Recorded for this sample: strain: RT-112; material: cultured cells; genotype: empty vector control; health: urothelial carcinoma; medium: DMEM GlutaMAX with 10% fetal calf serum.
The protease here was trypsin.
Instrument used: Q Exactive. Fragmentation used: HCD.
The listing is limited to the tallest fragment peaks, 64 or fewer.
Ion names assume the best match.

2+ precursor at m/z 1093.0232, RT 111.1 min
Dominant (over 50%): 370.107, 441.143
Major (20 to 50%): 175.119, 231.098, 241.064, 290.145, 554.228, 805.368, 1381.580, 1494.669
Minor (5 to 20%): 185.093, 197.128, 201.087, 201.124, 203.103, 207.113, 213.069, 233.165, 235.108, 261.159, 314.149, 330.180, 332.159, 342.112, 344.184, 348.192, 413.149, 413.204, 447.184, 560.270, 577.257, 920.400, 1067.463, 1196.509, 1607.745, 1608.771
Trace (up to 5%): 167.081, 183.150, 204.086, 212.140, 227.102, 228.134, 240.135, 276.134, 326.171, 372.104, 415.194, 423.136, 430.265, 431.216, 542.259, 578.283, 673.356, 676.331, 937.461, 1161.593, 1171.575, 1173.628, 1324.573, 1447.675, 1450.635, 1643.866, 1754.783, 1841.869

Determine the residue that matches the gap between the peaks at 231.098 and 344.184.
With a residue mass of 113.084, leucine or isoleucine (L/I) matches the gap of 113.086.

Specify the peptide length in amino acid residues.
19 residues in total.

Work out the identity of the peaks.
y12 1381.580 | y13 1494.669 | y2 290.145 | y1 175.119 | b2 231.098 | y7 805.368 | b5-H2O 560.270 | y9 1067.463 | int. SF-CO 207.113 | y10 1196.509 | int. ISF 348.192 | int. SF 235.108 | y14 1607.745 | y5 577.257 | b14 1608.771 | a2 203.103 | b3 344.184 | int. ISF-H2O 330.180 | b4-H2O 413.204 | int. IS 201.124 | int. FI-CO 233.165 | y8 920.400 | int. FI 261.159 | y11 1324.573 | y6 676.331 | b5 578.283 | b6-H2O 673.356 | b4 431.216 | b3-H2O 326.171 | y16 1841.869

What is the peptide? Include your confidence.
{"TEISFILGQEFDEVTADDR": "high, 99%"}

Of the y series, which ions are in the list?
y1, y2, y5, y6, y7, y8, y9, y10, y11, y12, y13, y14 and y16.

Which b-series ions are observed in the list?
b2, b3, b4, b5 and b14.